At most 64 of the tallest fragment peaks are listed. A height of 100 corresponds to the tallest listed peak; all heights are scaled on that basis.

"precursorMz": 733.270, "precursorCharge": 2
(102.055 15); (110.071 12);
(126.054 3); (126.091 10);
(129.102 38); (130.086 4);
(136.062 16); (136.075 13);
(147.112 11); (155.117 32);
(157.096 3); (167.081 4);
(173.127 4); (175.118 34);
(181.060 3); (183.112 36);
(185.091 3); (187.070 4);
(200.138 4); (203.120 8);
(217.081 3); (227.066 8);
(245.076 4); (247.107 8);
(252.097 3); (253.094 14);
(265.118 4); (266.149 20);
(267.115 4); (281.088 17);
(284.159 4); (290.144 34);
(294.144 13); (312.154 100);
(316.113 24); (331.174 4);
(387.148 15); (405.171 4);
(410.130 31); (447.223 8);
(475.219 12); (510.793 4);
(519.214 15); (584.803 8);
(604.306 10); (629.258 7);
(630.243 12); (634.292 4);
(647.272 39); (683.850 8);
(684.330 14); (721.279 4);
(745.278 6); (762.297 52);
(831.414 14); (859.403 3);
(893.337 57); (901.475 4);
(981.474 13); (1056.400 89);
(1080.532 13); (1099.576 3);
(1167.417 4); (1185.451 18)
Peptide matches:
1) S(ph)LEYMDQNDDR: high
PTMs: phosphorylation on S1 | Formula: C55H85N16O27PS | Monoisotopic mass: 1464.5228 Da | Cleavages seen: 9 of 10 | Measured neutral mass: 1464.525 Da
Peak assignments:
175.118: y1 +R
290.144: y2 +D
405.171: y3 +D
519.214: y4 +N
647.272: y5 +Q
762.297: y6 +D
893.337: y7 +M
1056.400: y8 +Y
1185.451: y9 +E
281.088: b2 +S(ph)L
410.130: b3 +E
629.258: y5-H2O
630.243: y5-NH3
745.278: y6-NH3
183.112: b2-H3PO4
312.154: b3-H3PO4
475.219: b4-H3PO4
721.279: b6-H3PO4
253.094: a2
102.055: Imm-E
136.075: Imm-Y

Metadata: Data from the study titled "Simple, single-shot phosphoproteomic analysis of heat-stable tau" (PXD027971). The study covers Macaca mulatta and Rattus norvegicus. Sample conditions: material: dorsolateral prefrontal cortex; time: 15.5 years of age; age group: young; extract: heat-stable fraction, TiO2 phosphopeptide enrichment. The digesting enzyme was trypsin. Mass spectrometer: Q Exactive.